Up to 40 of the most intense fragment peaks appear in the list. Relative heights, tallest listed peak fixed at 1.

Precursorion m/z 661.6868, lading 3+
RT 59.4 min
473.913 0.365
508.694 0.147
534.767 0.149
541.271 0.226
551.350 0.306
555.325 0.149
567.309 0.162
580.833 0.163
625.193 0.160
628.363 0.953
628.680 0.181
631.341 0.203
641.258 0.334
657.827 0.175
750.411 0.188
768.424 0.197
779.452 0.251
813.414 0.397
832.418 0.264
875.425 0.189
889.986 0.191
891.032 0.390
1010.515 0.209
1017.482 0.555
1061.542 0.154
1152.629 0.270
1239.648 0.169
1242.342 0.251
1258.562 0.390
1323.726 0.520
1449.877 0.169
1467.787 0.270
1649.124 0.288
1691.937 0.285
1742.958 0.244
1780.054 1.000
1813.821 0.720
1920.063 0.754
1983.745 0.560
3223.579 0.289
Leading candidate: GM(ox)SEALKVPSSTVEYLKK [90%]
Modified residues: oxidation on M2 | Formula: C87H147N21O29S | Monoisotopic mass: 1982.0394 Da | Precursor mass error: -0.4 ppm | Matched intensity: 13% | Source protein: Mth938 domain-containing protein (AAMDC, Q9H7C9) | Protein positions: 70-87 | Residues whose order the peaks leave open: G1-M2, E4-V8, P9-T12, V13-E14, Y15-K18
Annotation: 551.350 [y4], 1691.937 [y15], 832.418 [b8], 779.452 [y6], 889.986 [y16++], 1239.648 [b13-CH4SO], 567.309 [y10-H2O++]

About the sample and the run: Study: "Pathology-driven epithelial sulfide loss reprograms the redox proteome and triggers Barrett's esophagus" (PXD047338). Source organism: Homo sapiens. Conditions of this sample: material: esophageal biopsy. Protein cleavage by trypsin. Data acquired on timsTOF Pro 2.